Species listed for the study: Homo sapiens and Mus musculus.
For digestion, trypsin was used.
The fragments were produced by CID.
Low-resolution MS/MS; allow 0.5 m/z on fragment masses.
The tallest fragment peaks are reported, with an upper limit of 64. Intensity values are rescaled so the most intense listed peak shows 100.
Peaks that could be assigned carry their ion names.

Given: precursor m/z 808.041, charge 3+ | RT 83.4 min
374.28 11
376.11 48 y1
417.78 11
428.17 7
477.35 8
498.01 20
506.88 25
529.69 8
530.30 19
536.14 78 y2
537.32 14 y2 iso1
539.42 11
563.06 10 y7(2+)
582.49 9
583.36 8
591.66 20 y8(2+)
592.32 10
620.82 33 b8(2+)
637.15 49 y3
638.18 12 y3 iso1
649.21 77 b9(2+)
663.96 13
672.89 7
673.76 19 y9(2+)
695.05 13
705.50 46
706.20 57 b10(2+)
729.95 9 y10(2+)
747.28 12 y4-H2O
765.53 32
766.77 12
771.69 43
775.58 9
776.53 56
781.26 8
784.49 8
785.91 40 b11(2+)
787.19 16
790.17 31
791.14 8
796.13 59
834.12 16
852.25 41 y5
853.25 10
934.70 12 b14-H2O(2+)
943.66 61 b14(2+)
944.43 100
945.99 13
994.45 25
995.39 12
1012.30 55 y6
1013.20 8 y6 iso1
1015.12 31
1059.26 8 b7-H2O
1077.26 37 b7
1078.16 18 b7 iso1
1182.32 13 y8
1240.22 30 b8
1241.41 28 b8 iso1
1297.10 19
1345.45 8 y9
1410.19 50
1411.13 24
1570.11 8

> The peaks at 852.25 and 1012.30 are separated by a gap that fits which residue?
A difference of 160.05 is observed; it matches cysteine (C) with carbamidomethylation, residue mass 160.03.

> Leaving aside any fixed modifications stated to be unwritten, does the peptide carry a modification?
Yes. Mods: a TMT 6/10/11-plex tag on the N-terminus, carbamidomethylation on C5, carbamidomethylation on C11, carbamidomethylation on C15 and a TMT 6/10/11-plex tag on K16.

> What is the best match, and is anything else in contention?
[TMT6plex]-DQDEC[Carbamidomethyl]SIYGIC[Carbamidomethyl]SQTC[Carbamidomethyl]K[TMT6plex]
How sure: very strong, 99%
Also possible: none close

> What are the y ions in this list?
y1, y2, y3, y5, y6, y7, y8, y9 and y10.

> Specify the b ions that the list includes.
b7, b8, b9, b10, b11 and b14.

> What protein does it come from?
Low-density lipoprotein receptor-related protein 1B (Lrp1b, Q9JI18, Mus musculus), residues 155 to 170.

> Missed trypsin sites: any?
None present.